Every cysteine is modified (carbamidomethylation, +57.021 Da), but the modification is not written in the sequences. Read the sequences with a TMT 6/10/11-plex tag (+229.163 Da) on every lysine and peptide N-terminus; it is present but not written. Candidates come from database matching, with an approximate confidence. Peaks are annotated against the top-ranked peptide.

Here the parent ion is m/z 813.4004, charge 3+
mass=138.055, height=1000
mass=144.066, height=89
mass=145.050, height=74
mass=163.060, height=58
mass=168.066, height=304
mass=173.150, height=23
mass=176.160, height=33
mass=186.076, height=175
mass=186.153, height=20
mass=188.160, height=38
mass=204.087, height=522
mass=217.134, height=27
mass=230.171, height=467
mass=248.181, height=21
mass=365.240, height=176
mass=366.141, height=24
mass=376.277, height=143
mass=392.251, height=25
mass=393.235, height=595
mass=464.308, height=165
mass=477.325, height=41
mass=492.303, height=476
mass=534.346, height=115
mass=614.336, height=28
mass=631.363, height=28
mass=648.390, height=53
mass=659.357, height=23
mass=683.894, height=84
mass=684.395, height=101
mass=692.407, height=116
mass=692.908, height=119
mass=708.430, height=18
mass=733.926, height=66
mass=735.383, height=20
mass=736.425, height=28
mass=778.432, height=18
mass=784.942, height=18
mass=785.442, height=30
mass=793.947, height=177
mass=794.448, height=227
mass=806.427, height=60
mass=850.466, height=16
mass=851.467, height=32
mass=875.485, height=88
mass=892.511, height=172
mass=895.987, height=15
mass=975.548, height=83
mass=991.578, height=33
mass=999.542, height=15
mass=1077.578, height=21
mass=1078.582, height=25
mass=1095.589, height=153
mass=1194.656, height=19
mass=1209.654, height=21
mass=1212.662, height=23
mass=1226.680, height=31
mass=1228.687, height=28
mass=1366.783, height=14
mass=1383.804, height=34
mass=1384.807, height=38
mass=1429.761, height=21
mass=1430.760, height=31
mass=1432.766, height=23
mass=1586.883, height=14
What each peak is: 376.277 is y1 +K, 477.325 is y2 +T, 534.346 is y3 +G, 648.390 is y4 +N, 892.511 is y6 +PF, 991.578 is y7 +V, 393.235 is b1 +Y, 492.303 is b2 +V, 736.425 is b4 +PF, 850.466 is b5 +N, 631.363 is y4-17, 778.432 is y5-17, 875.485 is y6-17, 365.240 is a1, 464.308 is a2, 708.430 is a4, 138.055 is HexNAc fragment oxonium, 144.066 is HexNAc fragment oxonium, 168.066 is HexNAc-2H2O oxonium, 186.076 is HexNAc-H2O oxonium, 204.087 is HexNAc oxonium, 366.141 is HexHexNAc oxonium, 692.407 is Y0^2+, 793.947 is Y1^2+, 1383.804 is Y0, 1586.883 is Y1, 230.171 is tag ion, 692.908 is Y0^2+ 13C, 794.448 is Y1^2+ 13C, 1384.807 is Y0 13C
Candidate: YVPFN(HexNAc2Hex4)GTK
ID confidence: 0.90
Theoretical neutral mass: 2437.1664 Da | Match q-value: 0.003 | Protein match: Neurofascin (Nfasc, Q810U3) | Location: 862-869 | Species: Mus musculus | Measured neutral mass: 2437.179 Da | Order not shown by the fragments: P3-F4

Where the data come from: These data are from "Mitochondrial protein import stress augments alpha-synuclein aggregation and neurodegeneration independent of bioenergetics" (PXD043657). Sample from Mus musculus. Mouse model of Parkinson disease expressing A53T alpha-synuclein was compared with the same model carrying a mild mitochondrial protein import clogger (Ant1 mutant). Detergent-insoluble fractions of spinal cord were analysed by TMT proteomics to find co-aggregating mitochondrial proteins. Sample conditions: material: spinal cord, Triton X-100 insoluble fraction; extract: 0.5% Triton X-100 insoluble fraction. The proteins had been digested by trypsin. Instrument of acquisition: Orbitrap Fusion Lumos.